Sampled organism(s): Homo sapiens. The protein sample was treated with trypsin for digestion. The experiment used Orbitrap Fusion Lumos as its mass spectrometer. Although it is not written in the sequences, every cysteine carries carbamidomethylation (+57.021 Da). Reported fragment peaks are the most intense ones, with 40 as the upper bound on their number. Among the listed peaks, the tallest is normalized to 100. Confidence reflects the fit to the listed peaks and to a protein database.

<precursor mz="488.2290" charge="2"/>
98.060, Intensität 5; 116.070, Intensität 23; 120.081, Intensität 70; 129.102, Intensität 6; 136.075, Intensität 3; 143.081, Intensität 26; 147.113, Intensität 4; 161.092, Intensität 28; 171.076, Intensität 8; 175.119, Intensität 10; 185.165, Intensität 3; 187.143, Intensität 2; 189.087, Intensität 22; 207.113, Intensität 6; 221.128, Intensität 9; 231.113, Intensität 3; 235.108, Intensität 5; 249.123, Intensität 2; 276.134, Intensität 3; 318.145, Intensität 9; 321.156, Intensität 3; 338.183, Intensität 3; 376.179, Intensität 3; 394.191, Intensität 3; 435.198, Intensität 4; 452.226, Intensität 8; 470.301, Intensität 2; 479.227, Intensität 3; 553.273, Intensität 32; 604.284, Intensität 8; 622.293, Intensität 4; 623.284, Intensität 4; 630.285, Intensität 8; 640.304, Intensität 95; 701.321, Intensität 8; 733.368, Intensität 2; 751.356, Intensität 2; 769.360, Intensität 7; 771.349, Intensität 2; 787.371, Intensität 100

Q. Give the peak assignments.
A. y1 +R at 175.119; y2 +Y at 338.183; y3 +N at 452.226; y4 +T at 553.273; y5 +S at 640.304; y6 +F at 787.371; y6^2 at 394.191; b2 +ST at 189.087; y2-NH3 at 321.156; y3-NH3 at 435.198; y5-H2O at 622.293; y5-NH3 at 623.284; y6-H2O at 769.360; b2-H2O at 171.076; b3-H2O at 318.145; a2 at 161.092; precursor-H2O^2 at 479.227; internal FS-CO at 207.113; internal TF-CO at 221.128; internal TF-H2O at 231.113; internal FS at 235.108; internal TF at 249.123; imm. F at 120.081; imm. Y at 136.075

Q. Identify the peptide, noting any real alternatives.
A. STFSTNYR
Confidence in the match: confident

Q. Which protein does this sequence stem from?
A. Keratin, type I cytoskeletal 18 (KRT18, P05783), residues 7 to 14.

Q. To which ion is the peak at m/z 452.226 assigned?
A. The peak at m/z 452.226 comes from y3, that is, the last 3 residues (NYR), charge 1+.

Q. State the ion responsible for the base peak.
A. Peak m/z 787.371 -> y6: the last 6 residues (FSTNYR), charge 1+.

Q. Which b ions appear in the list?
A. b2.